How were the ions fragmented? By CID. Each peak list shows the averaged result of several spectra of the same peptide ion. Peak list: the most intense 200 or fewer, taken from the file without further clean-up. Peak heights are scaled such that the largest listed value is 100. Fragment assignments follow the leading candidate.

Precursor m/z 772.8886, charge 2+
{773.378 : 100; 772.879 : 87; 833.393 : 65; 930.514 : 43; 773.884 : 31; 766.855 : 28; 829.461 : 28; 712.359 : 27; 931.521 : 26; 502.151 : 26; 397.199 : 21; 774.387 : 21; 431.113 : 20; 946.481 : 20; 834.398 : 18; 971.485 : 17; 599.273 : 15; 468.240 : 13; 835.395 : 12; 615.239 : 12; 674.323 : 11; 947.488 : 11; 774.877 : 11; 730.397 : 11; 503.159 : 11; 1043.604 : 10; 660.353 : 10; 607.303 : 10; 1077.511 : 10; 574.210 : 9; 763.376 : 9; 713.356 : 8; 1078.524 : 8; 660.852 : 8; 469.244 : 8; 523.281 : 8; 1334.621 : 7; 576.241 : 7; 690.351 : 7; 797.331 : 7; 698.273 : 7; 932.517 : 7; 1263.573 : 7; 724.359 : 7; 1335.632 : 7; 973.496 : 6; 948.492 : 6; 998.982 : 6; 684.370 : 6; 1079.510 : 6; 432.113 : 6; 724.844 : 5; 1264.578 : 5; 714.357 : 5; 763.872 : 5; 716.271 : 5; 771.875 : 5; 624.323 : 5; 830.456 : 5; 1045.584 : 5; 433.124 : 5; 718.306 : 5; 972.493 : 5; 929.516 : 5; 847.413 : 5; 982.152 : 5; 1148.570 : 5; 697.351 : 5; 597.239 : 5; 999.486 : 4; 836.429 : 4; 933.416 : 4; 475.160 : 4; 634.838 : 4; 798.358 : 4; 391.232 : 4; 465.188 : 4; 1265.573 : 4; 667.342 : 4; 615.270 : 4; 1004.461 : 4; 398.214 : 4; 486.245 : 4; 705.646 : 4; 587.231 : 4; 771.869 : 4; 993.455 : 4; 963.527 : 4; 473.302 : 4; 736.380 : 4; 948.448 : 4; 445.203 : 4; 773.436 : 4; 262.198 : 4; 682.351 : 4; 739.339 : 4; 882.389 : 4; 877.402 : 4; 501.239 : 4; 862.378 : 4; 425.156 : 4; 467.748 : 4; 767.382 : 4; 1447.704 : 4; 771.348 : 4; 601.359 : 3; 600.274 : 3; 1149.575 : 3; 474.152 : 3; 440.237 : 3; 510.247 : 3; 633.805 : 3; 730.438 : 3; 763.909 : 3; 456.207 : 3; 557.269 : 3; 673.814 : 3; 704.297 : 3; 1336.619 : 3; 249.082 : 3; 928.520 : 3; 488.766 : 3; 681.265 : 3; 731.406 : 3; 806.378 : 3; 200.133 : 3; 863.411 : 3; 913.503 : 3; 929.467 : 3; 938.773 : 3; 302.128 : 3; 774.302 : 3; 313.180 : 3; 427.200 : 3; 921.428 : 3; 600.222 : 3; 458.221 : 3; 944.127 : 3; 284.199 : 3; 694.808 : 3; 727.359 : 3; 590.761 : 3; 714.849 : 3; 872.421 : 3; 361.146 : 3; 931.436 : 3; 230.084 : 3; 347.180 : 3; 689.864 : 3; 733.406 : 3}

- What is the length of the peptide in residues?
  Number of residues: 14.

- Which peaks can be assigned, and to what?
  391.232 is y3 +MIK, 607.303 is y5 +TD, 833.393 is y7 +PE, 946.481 is y8 +L, 1077.511 is y9 +M, 1148.570 is y10 +A, 1263.573 is y11 +D, 1334.621 is y12 +A, 1447.704 is y13 +L, 724.359 is y13^2, 397.199 is b4, 468.240 is b5 +A, 599.273 is b6 +M, 712.359 is b7 +L, 929.467 is y8-NH3, 684.370 is a7, 772.879 is precursor^2, 574.210 is int. PETDM, 469.244 is b5 iso1, 600.274 is b6 iso1, 713.356 is b7 iso1, 714.357 is b7 iso2, 773.378 is precursor^2 iso1, 773.884 is precursor^2 iso2, 774.387 is precursor^2 iso3, 834.398 is y7 iso1, 835.395 is y7 iso2, 947.488 is y8 iso1, 948.492 is y8 iso2, 1078.524 is y9 iso1, 1079.510 is y9 iso2, 1149.575 is y10 iso1, 1264.578 is y11 iso1, 1265.573 is y11 iso2, 1335.632 is y12 iso1, 1336.619 is y12 iso2

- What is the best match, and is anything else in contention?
    PLADAMLPETDMIK (99%)